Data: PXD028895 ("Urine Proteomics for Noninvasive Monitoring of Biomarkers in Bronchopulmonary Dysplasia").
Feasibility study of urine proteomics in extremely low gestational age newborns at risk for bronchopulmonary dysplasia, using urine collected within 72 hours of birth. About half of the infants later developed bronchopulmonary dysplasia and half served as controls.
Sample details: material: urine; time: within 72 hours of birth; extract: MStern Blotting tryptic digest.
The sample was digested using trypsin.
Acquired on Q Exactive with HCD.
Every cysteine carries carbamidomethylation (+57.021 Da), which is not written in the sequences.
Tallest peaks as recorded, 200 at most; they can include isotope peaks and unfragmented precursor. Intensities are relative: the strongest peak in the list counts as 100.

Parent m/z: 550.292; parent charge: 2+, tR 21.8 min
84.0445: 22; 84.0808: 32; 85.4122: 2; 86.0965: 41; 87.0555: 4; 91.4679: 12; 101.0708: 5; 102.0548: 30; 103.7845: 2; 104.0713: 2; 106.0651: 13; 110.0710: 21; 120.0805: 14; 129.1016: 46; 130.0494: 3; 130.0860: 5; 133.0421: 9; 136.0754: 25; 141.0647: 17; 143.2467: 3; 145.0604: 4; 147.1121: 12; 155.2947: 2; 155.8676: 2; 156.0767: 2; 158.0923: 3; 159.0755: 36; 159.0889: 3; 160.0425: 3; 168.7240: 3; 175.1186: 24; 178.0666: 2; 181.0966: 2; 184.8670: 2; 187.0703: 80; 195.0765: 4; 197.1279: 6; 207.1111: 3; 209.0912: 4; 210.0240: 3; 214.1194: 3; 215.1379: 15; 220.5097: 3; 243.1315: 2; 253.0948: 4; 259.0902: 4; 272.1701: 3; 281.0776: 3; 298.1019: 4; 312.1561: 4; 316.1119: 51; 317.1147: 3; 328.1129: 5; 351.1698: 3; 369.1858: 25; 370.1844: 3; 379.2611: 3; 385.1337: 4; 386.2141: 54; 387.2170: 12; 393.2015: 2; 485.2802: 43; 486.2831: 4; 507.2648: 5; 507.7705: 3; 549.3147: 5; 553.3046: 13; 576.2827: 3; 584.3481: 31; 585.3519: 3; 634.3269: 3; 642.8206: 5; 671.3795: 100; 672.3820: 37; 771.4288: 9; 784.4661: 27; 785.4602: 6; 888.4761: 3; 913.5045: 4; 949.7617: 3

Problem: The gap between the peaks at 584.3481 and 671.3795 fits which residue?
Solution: The step is 87.0314; serine (S) has residue mass 87.0320 and matches it.

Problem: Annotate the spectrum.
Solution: 175.1186 -> y_1, 386.2141 -> y_3, 485.2802 -> y_4, 584.3481 -> y_5, 671.3795 -> y_6, 784.4661 -> y_7, 913.5045 -> y_8, 187.0703 -> b_2, 316.1119 -> b_3, 158.0923 -> y_1-NH3, 369.1858 -> y_3-NH3, 298.1019 -> b_3-H2O, 159.0755 -> a_2, 197.1279 -> VP internal, 215.1379 -> EI-CO internal, 243.1315 -> EI internal, 259.0902 -> EE internal, 84.0445 -> imm(E-H2O), 86.0965 -> imm(L/I), 87.0555 -> imm(N), 102.0548 -> imm(E), 317.1147 -> b_3 13C, 387.2170 -> y_3 13C, 486.2831 -> y_4 13C, 585.3519 -> y_5 13C, 672.3820 -> y_6 13C

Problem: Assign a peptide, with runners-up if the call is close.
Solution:
1. GEEISVVPNR, confident

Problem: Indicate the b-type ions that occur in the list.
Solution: b2 and b3.